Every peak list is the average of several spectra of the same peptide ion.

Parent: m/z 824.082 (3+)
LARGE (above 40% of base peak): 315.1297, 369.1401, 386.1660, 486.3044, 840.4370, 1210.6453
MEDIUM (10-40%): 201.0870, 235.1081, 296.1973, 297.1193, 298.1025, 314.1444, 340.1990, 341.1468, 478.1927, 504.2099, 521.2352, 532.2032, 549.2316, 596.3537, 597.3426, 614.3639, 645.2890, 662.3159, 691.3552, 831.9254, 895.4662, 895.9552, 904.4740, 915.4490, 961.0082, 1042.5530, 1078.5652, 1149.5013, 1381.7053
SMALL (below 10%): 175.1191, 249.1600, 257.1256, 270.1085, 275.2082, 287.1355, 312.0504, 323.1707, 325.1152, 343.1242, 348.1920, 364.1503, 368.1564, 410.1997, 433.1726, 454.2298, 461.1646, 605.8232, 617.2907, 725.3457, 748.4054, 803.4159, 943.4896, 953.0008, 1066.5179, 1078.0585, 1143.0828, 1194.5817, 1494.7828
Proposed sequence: ANEAYLQGQLGNPK[Propionamide]GEDQPNKK - 90%
Matched intensity: 63%; Protein match: Fructose-bisphosphate aldolase class 2 (fbaA, P0AB71); Taxon: Escherichia coli; Order taken from the database: A1-N2, Q7-Q9, L10-K14, G15-D17, P19-N20
Marked peaks: int(EA) at 201.0870; int(AY) at 235.1081; y2 at 275.2082; a3 at 287.1355; b3-H2O at 297.1193; b3-NH3 at 298.1025; int(QGQ) at 314.1444; b3 at 315.1297; int(PNK) at 340.1990; int(DQP) at 341.1468; int(AYL) at 348.1920; int(EAY) at 364.1503; b4-H2O at 368.1564; b4-NH3 at 369.1401; b4 at 386.1660; int(NEAY) at 478.1927; y4 at 486.3044; a5 at 521.2352; b5-NH3 at 532.2032; b5 at 549.2316; y5-NH3 at 597.3426; y5 at 614.3639; b6-NH3 at 645.2890; b6 at 662.3159; y13²⁺ at 748.4054; y14-H2O²⁺ at 803.4159; y15-H2O²⁺ at 831.9254; y16-H2O²⁺ at 895.9552; y8 at 915.4490; y17-NH3²⁺ at 953.0008; y19²⁺ at 1078.5652; y20²⁺ at 1143.0828

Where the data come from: The sample comes from Escherichia coli. The fragments were produced by HCD.